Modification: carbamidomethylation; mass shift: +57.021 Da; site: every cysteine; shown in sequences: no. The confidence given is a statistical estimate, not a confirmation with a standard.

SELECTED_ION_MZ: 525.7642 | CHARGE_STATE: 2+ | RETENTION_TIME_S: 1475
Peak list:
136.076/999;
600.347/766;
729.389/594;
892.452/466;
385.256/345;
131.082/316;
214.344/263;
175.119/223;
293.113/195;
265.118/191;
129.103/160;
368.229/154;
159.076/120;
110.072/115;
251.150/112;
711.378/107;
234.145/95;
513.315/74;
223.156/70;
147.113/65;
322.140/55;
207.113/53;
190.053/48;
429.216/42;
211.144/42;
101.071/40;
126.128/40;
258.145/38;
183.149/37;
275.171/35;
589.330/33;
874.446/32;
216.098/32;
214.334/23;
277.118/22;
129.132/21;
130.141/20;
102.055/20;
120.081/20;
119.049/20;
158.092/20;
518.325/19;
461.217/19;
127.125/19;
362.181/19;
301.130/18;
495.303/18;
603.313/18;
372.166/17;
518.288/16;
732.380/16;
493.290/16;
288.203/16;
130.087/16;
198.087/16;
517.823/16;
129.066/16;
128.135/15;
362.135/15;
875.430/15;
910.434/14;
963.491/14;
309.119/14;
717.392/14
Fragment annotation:
| m/z | ion |
|---|---|
| 175.119 | y1 +R |
| 288.203 | y2 +I |
| 385.256 | y3 +P |
| 513.315 | y4 +Q |
| 600.347 | y5 +S |
| 729.389 | y6 +E |
| 892.452 | y7 +Y |
| 963.491 | y8 +A |
| 159.076 | b2 +SA |
| 322.140 | b3 +Y |
| 158.092 | y1-NH3 |
| 368.229 | y3-NH3 |
| 495.303 | y4-H2O |
| 711.378 | y6-H2O |
| 874.446 | y7-H2O |
| 875.430 | y7-NH3 |
| 131.082 | a2 |
| 183.149 | internal-PI-CO |
| 198.087 | internal-SQ-H2O |
| 211.144 | internal-PI |
| 216.098 | internal-SQ |
| 265.118 | internal-YE-CO |
| 293.113 | internal-YE |
| 101.071 | immonium Q |
| 102.055 | immonium E |
| 136.076 | immonium Y |
Peptide candidates: {"SAYESQPIR": 0.99}
PTMs: none
Molecular formula: C45H71N13O16
Theoretical neutral mass: 1049.5142 Da
Backbone bonds with an ion: 8 of 8
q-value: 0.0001
Protein: Small ribosomal subunit protein mS39 (PTCD3, Q96EY7)
Location: 557-565
Species: Homo sapiens
Measured neutral mass: 1049.514 Da
Stretches of unproven order: none

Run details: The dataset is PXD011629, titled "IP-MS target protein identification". Experimental condition: material: SDS-PAGE gel band of immunoprecipitate; treatment: immunoprecipitation with monoclonal antibody; extract: antibody pull-down, in-gel digest. Protein digestion was performed with trypsin. Fragmentation was carried out by HCD.